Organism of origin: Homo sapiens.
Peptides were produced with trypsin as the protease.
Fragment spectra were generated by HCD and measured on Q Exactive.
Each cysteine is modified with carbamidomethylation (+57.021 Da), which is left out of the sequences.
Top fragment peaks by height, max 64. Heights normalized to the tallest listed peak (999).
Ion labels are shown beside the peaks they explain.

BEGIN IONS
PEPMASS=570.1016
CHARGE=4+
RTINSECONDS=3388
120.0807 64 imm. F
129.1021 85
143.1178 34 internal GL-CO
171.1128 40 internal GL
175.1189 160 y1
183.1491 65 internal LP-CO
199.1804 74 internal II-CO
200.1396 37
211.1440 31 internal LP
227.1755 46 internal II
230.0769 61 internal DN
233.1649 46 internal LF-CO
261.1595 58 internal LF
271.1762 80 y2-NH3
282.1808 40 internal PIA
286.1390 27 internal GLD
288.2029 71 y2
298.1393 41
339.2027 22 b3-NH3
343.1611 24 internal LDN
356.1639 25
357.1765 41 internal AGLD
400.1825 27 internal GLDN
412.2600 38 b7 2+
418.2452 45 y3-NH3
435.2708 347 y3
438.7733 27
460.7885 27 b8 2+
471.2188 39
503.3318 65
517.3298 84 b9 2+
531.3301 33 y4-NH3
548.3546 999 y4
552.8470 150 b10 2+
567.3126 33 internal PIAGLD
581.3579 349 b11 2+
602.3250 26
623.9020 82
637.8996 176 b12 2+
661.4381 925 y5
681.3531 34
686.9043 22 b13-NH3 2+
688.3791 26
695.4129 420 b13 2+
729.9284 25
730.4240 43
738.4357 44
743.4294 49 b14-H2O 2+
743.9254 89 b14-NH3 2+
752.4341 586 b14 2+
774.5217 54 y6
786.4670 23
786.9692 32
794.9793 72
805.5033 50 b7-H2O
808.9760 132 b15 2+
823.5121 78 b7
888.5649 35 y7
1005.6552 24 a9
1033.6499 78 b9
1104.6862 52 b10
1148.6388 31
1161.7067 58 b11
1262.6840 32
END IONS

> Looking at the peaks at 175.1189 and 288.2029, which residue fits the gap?
The gap equals 113.0840 and corresponds to leucine or isoleucine (L/I), which has a residue mass of 113.0841.

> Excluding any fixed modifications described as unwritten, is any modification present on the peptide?
The answer is no.

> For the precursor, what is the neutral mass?
Computed: 2276.377 Da. Method: (m/z − 1.00728) × 4.

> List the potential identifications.
KINRLPTPIAGLDNIILFLR
Posterior probability: 99%

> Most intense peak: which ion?
That's y4 at m/z 548.3546, in other words the last 4 residues (LFLR), charge 1+.

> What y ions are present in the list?
y1, y2, y3, y4, y5, y6 and y7.

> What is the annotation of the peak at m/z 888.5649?
m/z 888.5649: y7, the last 7 residues (NIILFLR), charge 1+.

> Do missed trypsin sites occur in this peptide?
2, after K1 and R4.